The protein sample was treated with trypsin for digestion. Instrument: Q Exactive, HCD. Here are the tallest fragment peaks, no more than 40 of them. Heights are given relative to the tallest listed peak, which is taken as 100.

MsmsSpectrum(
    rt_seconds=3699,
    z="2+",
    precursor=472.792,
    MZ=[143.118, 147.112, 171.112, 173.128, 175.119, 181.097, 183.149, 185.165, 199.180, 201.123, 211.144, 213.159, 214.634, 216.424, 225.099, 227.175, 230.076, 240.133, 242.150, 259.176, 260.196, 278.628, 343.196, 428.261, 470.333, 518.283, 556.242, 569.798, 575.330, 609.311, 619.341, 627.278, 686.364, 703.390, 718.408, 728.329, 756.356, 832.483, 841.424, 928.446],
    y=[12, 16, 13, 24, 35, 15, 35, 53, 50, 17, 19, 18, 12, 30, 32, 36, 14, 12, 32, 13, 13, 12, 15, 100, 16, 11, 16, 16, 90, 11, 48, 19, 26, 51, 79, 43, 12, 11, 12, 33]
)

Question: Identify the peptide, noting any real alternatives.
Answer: {"LLVTELTR": "probable"}

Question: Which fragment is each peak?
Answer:
mz,ion
175.119,y1+
199.180,a2+
227.175,b2+
619.341,y5+
718.408,y6+